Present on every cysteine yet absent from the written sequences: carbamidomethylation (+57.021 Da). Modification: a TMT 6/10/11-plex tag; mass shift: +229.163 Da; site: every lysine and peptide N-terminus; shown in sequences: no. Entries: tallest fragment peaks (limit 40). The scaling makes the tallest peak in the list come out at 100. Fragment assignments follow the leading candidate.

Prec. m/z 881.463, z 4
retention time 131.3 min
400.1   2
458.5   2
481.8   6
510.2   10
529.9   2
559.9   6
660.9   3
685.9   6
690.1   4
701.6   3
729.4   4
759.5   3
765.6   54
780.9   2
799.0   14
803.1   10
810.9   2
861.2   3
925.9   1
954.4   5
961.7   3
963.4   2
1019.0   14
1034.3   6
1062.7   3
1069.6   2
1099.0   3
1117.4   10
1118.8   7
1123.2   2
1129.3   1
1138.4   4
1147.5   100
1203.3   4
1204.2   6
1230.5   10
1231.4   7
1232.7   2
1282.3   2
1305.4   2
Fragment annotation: y16^2 (1147.5), y17^3 +I (803.1), b8^2 (510.2), b10 +VI (1230.5), b9 or y6 (1117.4), b10 13C (1231.4)
What it could be: {"SPDVGLYGVIPECGETYHSDLAEAKK": "99%"}
Chemical formula: C148[13C]12H251N34[15N]3O49S | Monoisotopic mass: 3521.8321 Da | Share of listed intensity explained: 45% | Backbone bonds with an ion: 3 of 25 | Source protein: Ras GTPase-activating-like protein IQGAP1 (IQGAP1, P46940) | Protein's organism: Homo sapiens | Observed mass: 3521.823 Da

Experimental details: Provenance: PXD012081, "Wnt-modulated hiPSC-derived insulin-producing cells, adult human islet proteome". The sample was sourced from Homo sapiens. The proteins underwent trypsin digestion. Instrument: Orbitrap Fusion; fragmentation: CID. Fragment m/z values are accurate only to about 0.5.